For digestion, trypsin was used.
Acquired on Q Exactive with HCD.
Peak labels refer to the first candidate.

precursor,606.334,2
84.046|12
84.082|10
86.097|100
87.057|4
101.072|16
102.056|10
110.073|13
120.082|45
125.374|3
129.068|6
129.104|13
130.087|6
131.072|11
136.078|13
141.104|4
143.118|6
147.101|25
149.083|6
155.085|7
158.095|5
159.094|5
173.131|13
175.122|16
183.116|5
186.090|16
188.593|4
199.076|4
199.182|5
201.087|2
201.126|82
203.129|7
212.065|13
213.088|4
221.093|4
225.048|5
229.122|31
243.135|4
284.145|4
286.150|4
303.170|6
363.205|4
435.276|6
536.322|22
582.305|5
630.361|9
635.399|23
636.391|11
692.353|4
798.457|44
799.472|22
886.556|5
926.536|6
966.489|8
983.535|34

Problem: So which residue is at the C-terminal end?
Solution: Arginine, symbol R.

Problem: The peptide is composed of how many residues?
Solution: It has 10 residues.

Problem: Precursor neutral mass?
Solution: Neutral mass: 1210.653 Da; formula: (m/z − 1.00728) × 2.

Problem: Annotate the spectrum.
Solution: 84.046 = imm Q-NH3; 86.097 = imm L/I; 101.072 = imm Q; 120.082 = imm F; 136.078 = imm Y; 158.095 = y1-NH3; 175.122 = y1; 186.090 = internal GQ; 201.126 = a2; 229.122 = b2; 435.276 = y3; 536.322 = y4; 635.399 = y5; 798.457 = y6; 926.536 = y7; 966.489 = y8-NH3; 983.535 = y8

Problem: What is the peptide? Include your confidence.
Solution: DLGQYVTFLR, probability 99%

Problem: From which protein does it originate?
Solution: Alpha-1,3/1,6-mannosyltransferase ALG2 (ALG2, Q9H553), residues 292 to 301.

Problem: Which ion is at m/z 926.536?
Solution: The ion at m/z 926.536 is y7, corresponding to the last 7 residues (QYVTFLR), charge 1+.